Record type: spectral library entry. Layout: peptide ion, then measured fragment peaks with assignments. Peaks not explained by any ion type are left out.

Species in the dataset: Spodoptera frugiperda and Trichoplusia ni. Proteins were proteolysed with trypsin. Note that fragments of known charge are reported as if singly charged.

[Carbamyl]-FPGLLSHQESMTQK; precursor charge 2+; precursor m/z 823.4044
120.081 34 imm F
129.103 54 y1-H2O
130.086 26 y1-NH3
147.113 64 y1
155.082 79 int(PG)
163.087 37 a1
191.082 23 b1
230.113 29 int(TQ)
257.161 47 y2-H2O
258.145 75 y2-NH3
268.166 186 int(PGL)
275.171 52 y2
345.157 40 b3
376.222 76 y3
381.250 54 int(PGLL)
468.283 38 int(PGLLS)
507.264 33 y4
605.342 39 int(PGLLSH)
723.338 75 y6
834.371 53 y7-NH3
851.394 142 y7
988.453 230 y8
1057.476 28 y9-H2O
1058.466 26 y9-NH3
1075.486 436 y9
1170.553 39 y10-H2O
1188.569 215 y10
1301.656 63 y11
1358.681 213 y12
1437.708 156 y13-H2O
1455.728 999 y13
Est. probability: 90%

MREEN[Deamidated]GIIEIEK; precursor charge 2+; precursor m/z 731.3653
129.102 84 y1-H2O
130.086 76 y1-NH3
147.113 97 y1
243.133 39 int(IE)
258.145 122 y2-H2O
259.093 20 int(EE)
276.156 110 y2
389.240 71 y3
518.280 35 y4
537.253 25 b9++
661.262 99 b5
718.286 34 b6
722.862 26 prec-NH3++
803.378 31 a7
831.368 329 b7
944.455 170 b8
1045.501 39 a9
1073.496 583 b9
1158.592 30 a10
1186.580 153 b10
1315.612 145 b11
1461.725 999 prec
Est. probability: 90%